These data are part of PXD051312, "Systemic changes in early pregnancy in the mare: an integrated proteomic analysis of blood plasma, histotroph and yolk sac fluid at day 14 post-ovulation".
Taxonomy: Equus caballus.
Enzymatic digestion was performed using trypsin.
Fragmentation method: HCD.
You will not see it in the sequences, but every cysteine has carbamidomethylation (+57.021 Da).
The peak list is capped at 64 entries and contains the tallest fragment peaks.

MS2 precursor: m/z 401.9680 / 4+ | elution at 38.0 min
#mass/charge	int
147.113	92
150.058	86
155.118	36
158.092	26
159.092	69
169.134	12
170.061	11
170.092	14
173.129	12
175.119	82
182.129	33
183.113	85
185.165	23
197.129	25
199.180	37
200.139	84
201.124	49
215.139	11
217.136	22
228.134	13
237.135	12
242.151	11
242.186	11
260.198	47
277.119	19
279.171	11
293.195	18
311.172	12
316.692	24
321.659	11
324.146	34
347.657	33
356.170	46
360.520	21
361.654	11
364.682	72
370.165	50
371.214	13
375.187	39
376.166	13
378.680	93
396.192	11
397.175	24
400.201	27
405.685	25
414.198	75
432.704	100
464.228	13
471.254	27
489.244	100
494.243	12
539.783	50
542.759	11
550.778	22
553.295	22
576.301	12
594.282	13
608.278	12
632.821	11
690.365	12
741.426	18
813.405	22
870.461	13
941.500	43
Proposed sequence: IQVWHAEHRGMLK, secure
Modified residues: none; Calculated monoisotopic mass: 1603.8406 Da; Explained intensity: 19%; Bonds covered: 8 of 12; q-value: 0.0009; From protein: Ezrin (EZR, F7BPT4); Protein positions: 250-262; Order not shown by the fragments: I1-Q2, H8-M11
Fragment assignments:
147.113  y1
159.092  imm(W)
242.151  b2
242.186  y2-H2O
260.198  y2
371.214  y6 2+
471.254  y8 2+
539.783  y9 2+
632.821  y10 2+
741.426  y6
870.461  y7
941.500  y8